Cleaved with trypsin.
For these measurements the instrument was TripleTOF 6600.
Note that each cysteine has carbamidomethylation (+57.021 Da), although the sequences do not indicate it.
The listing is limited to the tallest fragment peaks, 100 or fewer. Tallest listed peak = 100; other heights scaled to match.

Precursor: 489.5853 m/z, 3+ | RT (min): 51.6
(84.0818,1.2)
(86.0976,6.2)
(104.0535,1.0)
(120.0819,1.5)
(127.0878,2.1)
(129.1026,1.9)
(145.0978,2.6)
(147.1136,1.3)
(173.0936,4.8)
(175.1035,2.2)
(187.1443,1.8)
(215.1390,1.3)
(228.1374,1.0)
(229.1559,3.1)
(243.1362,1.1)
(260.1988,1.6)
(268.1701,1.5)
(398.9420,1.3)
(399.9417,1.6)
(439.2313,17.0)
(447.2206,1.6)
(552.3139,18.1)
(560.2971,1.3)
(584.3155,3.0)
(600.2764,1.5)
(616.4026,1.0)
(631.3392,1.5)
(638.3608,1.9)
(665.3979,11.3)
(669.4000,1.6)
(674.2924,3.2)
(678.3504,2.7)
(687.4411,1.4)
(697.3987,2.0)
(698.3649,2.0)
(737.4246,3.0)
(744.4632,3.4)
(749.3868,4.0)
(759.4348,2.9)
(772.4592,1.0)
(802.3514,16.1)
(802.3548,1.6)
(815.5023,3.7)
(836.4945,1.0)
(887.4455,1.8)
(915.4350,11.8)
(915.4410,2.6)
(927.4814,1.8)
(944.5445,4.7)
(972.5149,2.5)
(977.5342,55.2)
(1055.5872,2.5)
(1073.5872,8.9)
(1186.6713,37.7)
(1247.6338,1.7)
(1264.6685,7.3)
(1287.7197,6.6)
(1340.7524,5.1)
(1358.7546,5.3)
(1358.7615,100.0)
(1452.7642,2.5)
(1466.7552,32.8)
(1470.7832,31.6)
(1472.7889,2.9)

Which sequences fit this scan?
AMERDAQLIYTR
Posterior probability: 99%

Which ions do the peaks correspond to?
439.2313 [y_3+], 552.3139 [y_4+], 665.3979 [y_5+], 1264.6685 [y_10+], 674.2924 [b_6+], 802.3514 [b_7+], 915.4350 [b_8+], 1247.6338 [y_10-NH3+], 887.4455 [a_8+], 86.0976 [immonium L/I], 104.0535 [immonium M]

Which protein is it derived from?
Ribonuclease R (rnr, Q3KIY0), residues 65 to 76.

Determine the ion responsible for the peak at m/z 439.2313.
It is y_3+ at m/z 439.2313: the last 3 residues (YTR), charge 1+.

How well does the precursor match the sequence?
The theoretical value, m/z 489.5855, yields a relative error of -0.5 ppm.

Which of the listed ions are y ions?
y3, y4, y5 and y10.